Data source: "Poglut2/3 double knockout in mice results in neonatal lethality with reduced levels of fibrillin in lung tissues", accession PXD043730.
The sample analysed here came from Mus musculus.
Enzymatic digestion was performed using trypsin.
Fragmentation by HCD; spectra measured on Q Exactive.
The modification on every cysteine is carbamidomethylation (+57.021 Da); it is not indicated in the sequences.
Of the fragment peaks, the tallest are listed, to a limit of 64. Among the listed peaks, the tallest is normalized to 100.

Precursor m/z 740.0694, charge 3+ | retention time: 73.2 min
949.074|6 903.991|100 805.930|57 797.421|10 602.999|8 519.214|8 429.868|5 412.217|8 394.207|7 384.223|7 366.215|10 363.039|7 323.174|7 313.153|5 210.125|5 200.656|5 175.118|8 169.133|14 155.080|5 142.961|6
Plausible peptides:
1. ASGPVPVPSGPSEELLRQLER (prob. 0.60)
Precursor neutral mass: 2217.186 Da
Fragment matches: int. GP 155.080, y1 175.118, b4 313.153, a5 384.223, b5-H2O 394.207, b5 412.217, y14-NH3 2+ 797.421, y14 2+ 805.930, y16 2+ 903.991